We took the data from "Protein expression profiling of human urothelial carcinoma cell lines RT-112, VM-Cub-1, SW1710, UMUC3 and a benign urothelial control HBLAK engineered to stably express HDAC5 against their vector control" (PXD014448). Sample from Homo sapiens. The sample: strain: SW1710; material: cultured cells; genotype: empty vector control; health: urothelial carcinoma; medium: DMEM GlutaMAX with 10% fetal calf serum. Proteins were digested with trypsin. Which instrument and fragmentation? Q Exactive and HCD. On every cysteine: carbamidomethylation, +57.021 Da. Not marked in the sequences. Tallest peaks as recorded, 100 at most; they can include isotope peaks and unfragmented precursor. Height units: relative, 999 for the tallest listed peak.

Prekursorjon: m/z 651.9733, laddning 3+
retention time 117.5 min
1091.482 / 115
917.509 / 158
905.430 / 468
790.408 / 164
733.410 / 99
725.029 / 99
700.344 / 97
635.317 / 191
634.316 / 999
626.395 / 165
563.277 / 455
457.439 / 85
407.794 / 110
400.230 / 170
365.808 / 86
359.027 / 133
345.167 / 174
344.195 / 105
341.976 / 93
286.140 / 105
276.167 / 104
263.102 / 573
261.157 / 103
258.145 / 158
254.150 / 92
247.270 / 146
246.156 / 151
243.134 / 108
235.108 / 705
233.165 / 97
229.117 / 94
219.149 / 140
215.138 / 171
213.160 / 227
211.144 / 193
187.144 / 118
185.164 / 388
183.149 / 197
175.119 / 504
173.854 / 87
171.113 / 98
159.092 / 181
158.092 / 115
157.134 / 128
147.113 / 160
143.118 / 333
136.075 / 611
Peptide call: DFVPLYQDFENFYTR (prob. 90%)
Modifications: none
Formula: C93H124N20O27
Theoretical neutral mass: 1952.8945 Da
Matched intensity: 29%
Backbone bonds with an ion: 5 of 14
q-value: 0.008
From protein: Serine palmitoyltransferase 3 (SPTLC3, Q9NUV7)
Position in protein: 102-116
Observed mass: 1952.898 Da
Order taken from the database: D1-F2, V3-Q7, D8-E10, N11-Y13
Matched peaks: 136.075: Imm-Y; 158.092: y1-NH3; 175.119: y1; 235.108: a2; 263.102: b2; 276.167: y2; 344.195: int. FVP; 700.344: y5; 1091.482: y8